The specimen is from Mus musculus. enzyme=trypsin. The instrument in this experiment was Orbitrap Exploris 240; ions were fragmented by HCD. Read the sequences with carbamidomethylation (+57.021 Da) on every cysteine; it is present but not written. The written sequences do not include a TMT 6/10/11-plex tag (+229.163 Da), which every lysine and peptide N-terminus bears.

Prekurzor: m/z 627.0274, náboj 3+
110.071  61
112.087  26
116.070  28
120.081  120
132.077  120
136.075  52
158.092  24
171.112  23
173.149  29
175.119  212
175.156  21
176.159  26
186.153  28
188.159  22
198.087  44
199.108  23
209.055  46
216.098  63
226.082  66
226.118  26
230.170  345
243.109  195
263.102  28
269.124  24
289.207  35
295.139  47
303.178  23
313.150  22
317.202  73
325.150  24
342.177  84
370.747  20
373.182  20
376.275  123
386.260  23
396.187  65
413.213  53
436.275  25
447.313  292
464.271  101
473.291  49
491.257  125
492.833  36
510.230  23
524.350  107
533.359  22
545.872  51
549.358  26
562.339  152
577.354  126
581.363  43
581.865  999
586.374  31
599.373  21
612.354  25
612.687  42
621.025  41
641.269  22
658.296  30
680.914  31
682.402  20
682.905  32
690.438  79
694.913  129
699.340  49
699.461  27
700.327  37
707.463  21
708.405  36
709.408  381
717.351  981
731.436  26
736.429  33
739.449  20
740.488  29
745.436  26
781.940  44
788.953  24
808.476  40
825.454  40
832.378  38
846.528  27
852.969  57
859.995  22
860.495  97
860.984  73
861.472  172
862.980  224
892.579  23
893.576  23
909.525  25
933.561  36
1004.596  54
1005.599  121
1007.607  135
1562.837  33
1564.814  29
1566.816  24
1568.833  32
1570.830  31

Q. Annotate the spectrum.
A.
R-NH3 immonium	112.087
F immonium	120.081
y1-NH3	158.092
y1	175.119
SQ-H2O internal	198.087
SQ internal	216.098
cleaved tag	230.170
a1	289.207
y2	303.178
b1	317.202
y3-NH3	373.182
a2	436.275
b2	464.271
KD internal	473.291
y4	491.257
b5++	524.350
a3	549.358
b3	577.354
b6++	581.865
LKD internal	586.374
precursor-H2O+++	621.025
b4	690.438
b8++	694.913
y6-H2O	699.340
LLKD internal	699.461
y6-NH3	700.327
y10++	708.405
y6	717.351
b9-H2O++	736.429
b9++	745.436
y11++	781.940
b10++	788.953
y7	832.378

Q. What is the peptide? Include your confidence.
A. SFLLKDPETSQR (secure, 99%)

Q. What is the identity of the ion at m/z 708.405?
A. That's y10++ at m/z 708.405, in other words the last 10 residues (LLKDPETSQR), charge 2+.

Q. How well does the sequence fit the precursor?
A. From the calculated m/z, 627.0278, an error of -0.7 ppm follows.

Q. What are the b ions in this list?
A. b1, b2, b3, b4, b5, b6, b8, b9 and b10.